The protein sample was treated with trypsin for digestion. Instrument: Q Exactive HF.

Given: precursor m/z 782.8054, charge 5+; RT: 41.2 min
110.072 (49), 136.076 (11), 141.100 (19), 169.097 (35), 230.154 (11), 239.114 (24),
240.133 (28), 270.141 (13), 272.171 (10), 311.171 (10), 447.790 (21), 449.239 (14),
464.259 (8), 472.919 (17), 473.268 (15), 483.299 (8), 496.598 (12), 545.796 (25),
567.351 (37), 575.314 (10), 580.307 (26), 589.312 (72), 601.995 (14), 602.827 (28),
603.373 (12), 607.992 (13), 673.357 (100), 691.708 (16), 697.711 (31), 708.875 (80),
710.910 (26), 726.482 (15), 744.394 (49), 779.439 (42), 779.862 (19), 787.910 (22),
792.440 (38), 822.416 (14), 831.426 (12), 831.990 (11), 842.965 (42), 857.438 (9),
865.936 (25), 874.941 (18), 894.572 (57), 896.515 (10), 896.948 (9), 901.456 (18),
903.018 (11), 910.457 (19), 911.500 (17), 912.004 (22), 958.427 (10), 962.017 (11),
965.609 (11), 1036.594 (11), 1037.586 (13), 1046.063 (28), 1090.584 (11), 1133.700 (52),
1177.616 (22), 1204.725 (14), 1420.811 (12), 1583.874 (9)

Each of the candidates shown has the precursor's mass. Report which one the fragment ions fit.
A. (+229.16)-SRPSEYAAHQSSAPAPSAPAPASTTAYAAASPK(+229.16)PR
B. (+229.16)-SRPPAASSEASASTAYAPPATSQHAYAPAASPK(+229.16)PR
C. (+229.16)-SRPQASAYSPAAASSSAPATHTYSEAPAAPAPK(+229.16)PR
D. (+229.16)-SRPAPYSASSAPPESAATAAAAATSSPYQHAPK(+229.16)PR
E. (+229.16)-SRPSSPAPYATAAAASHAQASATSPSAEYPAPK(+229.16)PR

C ((+229.16)-SRPQASAYSPAAASSSAPATHTYSEAPAAPAPK(+229.16)PR). b and y ions matched to peaks: 2 for A, 3 for B, 27 for C, 3 for D and 6 for E.

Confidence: 99%
Annotated peaks: 272.171: y2; 726.482: y4; 894.572: y6; 447.790: y6++; 965.609: y7; 1133.700: y9; 567.351: y9++; 1420.811: y12; 710.910: y12++; 1583.874: y13; 792.440: y13++; 842.965: y14++; 911.500: y15++; 962.017: y16++; 1046.063: y18++; 697.711: y18+++; 1090.584: b8; 545.796: b8++; 1177.616: b9; 589.312: b9++; 673.357: b11++; 708.875: b12++; 744.394: b13++; 787.910: b14++; 831.426: b15++; 874.941: b16++; 910.457: b17++; 580.307: b9-H2O++; 822.416: b15-H2O++; 865.936: b16-H2O++; 901.456: b17-H2O++; 141.100: internal PA-CO; 169.097: internal PA; 239.114: internal TH; 240.133: internal PAA; 270.141: internal PAT; 311.171: internal PAAA; 110.072: immonium H; 136.076: immonium Y; 912.004: y15++ iso1